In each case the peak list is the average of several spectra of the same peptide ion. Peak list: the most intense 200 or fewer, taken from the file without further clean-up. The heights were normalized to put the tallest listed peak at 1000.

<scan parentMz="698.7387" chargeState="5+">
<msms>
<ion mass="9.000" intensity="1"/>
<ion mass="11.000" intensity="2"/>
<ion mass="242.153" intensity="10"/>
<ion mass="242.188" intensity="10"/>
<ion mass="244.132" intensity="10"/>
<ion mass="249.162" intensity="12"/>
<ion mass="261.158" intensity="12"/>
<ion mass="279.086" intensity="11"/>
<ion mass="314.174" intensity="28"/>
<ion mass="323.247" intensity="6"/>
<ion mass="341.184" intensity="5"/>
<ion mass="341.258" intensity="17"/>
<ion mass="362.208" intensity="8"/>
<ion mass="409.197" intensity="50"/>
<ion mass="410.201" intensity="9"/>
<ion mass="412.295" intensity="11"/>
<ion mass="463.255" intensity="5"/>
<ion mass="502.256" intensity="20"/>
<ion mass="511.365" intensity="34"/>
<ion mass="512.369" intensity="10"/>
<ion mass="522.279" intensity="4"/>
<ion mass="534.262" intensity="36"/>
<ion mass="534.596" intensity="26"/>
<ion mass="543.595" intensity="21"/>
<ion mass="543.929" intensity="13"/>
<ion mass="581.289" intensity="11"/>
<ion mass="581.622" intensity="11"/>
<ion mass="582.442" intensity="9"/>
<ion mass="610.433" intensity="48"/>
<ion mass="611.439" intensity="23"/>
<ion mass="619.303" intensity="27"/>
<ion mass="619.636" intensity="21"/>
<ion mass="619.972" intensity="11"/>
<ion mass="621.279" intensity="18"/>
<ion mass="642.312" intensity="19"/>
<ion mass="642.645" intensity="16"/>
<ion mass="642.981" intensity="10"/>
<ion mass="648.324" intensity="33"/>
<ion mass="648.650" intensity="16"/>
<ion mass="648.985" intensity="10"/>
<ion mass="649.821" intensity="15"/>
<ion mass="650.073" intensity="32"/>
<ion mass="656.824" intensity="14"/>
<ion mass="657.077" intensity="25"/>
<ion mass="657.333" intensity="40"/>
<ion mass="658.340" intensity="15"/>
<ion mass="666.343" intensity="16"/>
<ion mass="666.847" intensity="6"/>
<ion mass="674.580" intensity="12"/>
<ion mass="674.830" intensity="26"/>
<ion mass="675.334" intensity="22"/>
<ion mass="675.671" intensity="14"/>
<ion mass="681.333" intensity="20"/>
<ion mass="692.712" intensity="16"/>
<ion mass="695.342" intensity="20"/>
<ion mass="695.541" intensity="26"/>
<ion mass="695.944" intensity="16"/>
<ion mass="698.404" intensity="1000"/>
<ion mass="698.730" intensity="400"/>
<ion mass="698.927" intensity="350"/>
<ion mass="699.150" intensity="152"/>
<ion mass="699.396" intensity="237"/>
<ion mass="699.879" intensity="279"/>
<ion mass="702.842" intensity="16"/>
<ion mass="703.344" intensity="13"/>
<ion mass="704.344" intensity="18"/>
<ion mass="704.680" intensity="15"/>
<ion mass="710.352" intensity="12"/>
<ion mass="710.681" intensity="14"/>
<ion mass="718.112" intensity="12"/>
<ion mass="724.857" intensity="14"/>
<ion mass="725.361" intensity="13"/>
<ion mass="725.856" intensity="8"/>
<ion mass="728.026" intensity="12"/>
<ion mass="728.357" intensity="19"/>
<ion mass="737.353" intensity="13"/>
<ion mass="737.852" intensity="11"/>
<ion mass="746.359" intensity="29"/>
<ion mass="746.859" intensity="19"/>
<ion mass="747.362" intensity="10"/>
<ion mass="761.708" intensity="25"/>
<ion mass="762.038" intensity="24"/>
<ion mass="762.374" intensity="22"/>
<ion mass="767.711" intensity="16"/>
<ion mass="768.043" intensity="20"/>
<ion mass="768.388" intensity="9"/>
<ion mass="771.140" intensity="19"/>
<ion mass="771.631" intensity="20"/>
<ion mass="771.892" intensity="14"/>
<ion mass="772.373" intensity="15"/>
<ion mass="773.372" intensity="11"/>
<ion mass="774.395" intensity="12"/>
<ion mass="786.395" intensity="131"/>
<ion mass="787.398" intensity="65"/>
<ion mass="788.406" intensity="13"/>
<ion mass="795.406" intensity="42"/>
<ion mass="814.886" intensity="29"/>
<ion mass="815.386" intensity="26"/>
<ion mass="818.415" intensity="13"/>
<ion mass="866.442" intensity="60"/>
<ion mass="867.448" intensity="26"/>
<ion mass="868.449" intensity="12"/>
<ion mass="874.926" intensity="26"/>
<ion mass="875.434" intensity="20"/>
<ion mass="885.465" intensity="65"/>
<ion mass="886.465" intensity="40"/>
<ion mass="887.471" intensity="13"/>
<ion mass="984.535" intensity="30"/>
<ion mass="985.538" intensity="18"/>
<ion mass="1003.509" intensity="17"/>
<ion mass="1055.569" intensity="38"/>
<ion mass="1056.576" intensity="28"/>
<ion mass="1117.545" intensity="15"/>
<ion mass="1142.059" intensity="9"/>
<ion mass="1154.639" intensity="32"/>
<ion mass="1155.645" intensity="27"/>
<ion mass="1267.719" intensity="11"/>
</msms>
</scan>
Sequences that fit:
1. RHDPDEADRALQSHLNSVSATWHAFGQTTNK | 0.99
PTMs: none
Theoretical neutral mass: 3488.6570 Da
Matched intensity: 17%
Bond coverage: 17 of 30
From protein: HTH-type transcriptional repressor NanR (nanR, P0A8W0)
Protein positions: 231-261
Order not fixed by the main ion series: R1-D3, P4-D5, E6-Q12, A20-T21, F25-Q27, N30-K31
Fragment matches: 866.44: y(8), 409.20: b(3), 795.41: y(7), 746.36: b(13)(2+), 814.89: b(14)(2+), 619.30: b(16)(3+), 874.93: y(16)(2+), 815.39: b(14)(2+) 13C, 867.45: y(8) 13C, 695.54: precursor-NH3(5+) 13C, 619.64: b(16)(3+) 13C, 543.60: b(14)(3+), 502.26: y(9)(2+), 681.33: y(12)(2+), 695.34: precursor-NH3(5+), 768.04: b(21)(3+) 13C, 875.43: y(16)(2+) 13C, 746.86: b(13)(2+) 13C, 621.28: b(5), 1003.51: y(9), 702.84: b(12)(2+), 767.71: b(21)(3+), 724.86: y(13)(2+), 710.68: b(19)(3+) 13C, 737.35: b(13)-H2O(2+), 543.93: b(14)(3+) 13C, 725.36: y(13)(2+) 13C, 703.34: b(12)(2+) 13C, 710.35: b(19)(3+), 261.16: y(2), 868.45: y(8) 13C2, 774.40: y(14)(2+), 737.85: b(13)-H2O(2+) 13C, 581.29: b(15)(3+), 619.97: b(16)(3+) 13C2, 581.62: b(15)(3+) 13C, 747.36: b(13)(2+) 13C2, 244.13: y(2)-NH3, 410.20: b(3) 13C, 768.39: b(21)(3+) 13C2, 1142.06: b(21)-H2O(2+), 725.86: y(13)(2+) 13C2, 362.21: y(3), 463.26: y(4)

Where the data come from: The analysed material came from Escherichia coli. How were the ions fragmented? By HCD.